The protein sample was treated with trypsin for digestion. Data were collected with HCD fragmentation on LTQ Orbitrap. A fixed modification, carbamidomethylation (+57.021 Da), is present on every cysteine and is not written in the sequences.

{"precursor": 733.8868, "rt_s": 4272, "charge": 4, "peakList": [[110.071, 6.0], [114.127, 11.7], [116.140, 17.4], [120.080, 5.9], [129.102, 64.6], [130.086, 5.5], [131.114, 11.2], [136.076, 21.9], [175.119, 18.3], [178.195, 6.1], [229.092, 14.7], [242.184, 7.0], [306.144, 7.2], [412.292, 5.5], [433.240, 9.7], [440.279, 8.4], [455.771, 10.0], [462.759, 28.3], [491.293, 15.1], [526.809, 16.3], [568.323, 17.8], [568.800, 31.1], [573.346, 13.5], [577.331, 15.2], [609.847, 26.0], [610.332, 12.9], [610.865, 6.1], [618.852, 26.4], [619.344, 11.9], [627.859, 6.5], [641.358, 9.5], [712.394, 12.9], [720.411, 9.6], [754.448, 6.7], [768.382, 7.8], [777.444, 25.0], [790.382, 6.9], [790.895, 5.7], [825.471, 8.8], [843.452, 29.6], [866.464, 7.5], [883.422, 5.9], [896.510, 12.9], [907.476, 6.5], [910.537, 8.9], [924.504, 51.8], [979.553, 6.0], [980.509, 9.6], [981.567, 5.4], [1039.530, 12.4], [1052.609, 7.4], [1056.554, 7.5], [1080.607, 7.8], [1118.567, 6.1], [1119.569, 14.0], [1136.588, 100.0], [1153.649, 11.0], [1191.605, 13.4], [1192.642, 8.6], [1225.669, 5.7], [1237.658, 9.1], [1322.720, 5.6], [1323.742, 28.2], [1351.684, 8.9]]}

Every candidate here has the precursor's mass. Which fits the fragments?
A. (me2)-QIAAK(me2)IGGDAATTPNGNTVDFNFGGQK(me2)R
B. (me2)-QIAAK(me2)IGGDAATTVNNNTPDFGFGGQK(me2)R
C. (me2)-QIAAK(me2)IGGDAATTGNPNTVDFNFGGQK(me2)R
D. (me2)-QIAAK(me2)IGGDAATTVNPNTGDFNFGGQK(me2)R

B
Matched b and y ions per candidate: 12 for A, 20 for B, 12 for C and 13 for D.

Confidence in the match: 90%
Assigned peaks:
mz,ion
175.119,y1
573.346,y5
720.411,y6
777.444,y7
924.504,y8
462.759,y8++
1039.530,y9
1136.588,y10
568.800,y10++
1351.684,y12
790.382,y14++
910.537,b9
455.771,b9++
981.567,b10
491.293,b10++
1052.609,b11
526.809,b11++
1153.649,b12
577.331,b12++
627.859,b13++
907.476,y8-NH3
1118.567,y10-H2O
1119.569,y10-NH3
568.323,b12-H2O++
1237.658,b13-NH3
618.852,b13-H2O++
619.344,b13-NH3++
129.102,a1
242.184,a2
229.092,NN internal
412.292,IAAK(me2) internal
120.080,immonium F